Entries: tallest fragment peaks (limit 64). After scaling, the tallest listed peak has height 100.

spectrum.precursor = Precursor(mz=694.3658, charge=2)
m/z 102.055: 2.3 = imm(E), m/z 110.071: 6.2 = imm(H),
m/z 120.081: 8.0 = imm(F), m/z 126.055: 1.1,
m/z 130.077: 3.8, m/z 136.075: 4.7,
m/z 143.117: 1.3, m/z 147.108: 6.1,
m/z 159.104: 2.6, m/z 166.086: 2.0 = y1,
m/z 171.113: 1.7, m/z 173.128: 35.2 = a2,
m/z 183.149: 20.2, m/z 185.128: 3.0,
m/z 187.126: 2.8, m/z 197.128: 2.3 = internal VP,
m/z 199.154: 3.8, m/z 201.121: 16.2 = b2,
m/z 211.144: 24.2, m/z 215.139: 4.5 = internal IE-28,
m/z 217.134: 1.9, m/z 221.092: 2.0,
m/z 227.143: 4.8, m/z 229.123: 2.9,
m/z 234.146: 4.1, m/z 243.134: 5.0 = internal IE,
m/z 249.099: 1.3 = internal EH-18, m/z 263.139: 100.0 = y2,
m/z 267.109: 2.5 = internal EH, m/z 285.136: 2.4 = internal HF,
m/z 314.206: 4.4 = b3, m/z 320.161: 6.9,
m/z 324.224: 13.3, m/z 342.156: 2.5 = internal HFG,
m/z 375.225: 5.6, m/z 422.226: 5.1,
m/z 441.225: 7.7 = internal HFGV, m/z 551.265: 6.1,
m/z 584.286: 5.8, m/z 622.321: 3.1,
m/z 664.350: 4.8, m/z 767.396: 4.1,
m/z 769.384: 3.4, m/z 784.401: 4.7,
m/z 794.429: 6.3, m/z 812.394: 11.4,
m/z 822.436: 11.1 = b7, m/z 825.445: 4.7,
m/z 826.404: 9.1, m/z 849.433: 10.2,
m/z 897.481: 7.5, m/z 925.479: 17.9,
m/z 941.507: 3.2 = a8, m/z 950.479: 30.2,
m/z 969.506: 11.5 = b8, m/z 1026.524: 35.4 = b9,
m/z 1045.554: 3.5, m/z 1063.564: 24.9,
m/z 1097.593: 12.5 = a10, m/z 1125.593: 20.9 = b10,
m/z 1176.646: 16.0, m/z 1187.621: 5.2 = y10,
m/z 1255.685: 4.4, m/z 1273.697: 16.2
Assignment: SIIELEHFGVPF, confident
Molecular formula: C67H98N14O18
Intensity explained: 49%
Observed mass: 1386.717 Da
Cleavage: one end was not made by the enzyme
Residues the ladder does not order: S1-I2, E4-H7

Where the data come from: Proteolysis: trypsin.